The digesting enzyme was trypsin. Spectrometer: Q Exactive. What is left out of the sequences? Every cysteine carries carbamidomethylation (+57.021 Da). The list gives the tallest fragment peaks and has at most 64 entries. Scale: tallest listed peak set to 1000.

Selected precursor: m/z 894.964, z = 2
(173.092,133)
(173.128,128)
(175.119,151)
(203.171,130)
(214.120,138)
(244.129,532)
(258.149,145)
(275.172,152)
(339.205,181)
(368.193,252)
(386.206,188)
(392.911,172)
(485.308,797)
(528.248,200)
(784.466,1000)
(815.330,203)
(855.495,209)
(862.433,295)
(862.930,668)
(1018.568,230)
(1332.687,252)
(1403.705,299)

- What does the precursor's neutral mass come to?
  Neutral mass = 2 × (m/z − 1.00728) = 1787.913 Da.

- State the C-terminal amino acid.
  Lysine (K).

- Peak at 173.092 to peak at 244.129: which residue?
  A residue mass of 71.037, that of alanine (A), matches the observed gap of 71.037.

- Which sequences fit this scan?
  TAAAAAGEQYAPTTPLQK (very strong)

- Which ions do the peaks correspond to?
  173.092 -> b2, 214.120 -> int AAA, 244.129 -> b3, 258.149 -> y2-NH3, 275.172 -> y2, 339.205 -> int PLQ, 368.193 -> b5-H2O, 386.206 -> b5, 485.308 -> y4, 784.466 -> y7, 855.495 -> y8, 1018.568 -> y9, 1332.687 -> y12, 1403.705 -> y13

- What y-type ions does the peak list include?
  y2, y4, y7, y8, y9, y12 and y13.

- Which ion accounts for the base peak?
  m/z 784.466 is y7: the last 7 residues (PTTPLQK), charge 1+.